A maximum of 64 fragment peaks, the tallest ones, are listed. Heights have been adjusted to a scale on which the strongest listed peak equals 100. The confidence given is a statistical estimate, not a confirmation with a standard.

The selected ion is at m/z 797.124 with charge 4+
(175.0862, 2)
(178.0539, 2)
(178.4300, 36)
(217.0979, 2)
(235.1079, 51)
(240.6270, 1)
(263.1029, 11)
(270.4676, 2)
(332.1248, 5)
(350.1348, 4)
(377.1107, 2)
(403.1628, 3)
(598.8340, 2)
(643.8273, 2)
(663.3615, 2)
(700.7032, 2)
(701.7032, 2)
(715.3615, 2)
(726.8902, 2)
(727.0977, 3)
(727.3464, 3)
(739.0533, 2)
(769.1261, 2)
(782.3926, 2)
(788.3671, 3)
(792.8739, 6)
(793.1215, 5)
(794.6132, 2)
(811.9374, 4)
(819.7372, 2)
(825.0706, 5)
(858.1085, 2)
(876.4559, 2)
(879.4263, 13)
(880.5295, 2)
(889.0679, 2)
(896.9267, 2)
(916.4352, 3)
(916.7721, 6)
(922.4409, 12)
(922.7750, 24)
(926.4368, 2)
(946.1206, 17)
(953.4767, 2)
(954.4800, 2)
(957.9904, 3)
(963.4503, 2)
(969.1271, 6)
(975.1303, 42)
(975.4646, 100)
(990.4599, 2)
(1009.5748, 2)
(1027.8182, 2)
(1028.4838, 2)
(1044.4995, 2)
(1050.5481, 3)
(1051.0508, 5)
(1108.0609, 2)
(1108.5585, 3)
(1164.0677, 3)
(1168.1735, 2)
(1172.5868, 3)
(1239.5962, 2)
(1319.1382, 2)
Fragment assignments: 880.5295 y8 | 1009.5748 y9 +E | 726.8902 y12^2 +QEW | 811.9374 y14^2 +GL | 876.4559 y15^2 +E | 957.9904 y16^2 +Y | 1050.5481 y18^2 +GK | 700.7032 y18^3 | 1108.0609 y19^2 +D | 1172.5868 y20^2 +E | 825.0706 y21^3 +E | 879.4263 y22^3 +Y | 922.4409 y23^3 +E | 946.1206 y24^3 +A | 975.1303 y25^3 +S | 263.1029 b2 +DF | 350.1348 b3 +S | 1164.0677 y20-17^2 | 332.1248 b3-18 | 403.1628 b4-18 | 235.1079 a2 | 792.8739 precursor-17^4 | 793.1215 precursor-17^4 M+1 | 922.7750 y23^3 M+1 | 975.4646 y25^3 M+1 | 1051.0508 y18^2 M+1 | 1108.5585 y19^2 M+1
Call: DFSAEYEEDGKYEGLQEWEGKAHLNIK
Probability correct: 0.99
Other contenders: -
Modified residues: none
Molecular formula: C142H205N35O49
Intensity explained: 74%
Bond coverage: 14 of 26
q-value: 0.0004
Neutral mass: 3184.467 Da

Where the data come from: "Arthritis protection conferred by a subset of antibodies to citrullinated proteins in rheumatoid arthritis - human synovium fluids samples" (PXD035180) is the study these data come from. The specimen is from Homo sapiens. Conditions of this sample: material: synovial fluid, immunoprecipitated; clinical group: rheumatoid arthritis. The protein sample was treated with trypsin for digestion. Tandem mass spectra were obtained on Orbitrap Fusion Lumos by means of HCD fragmentation.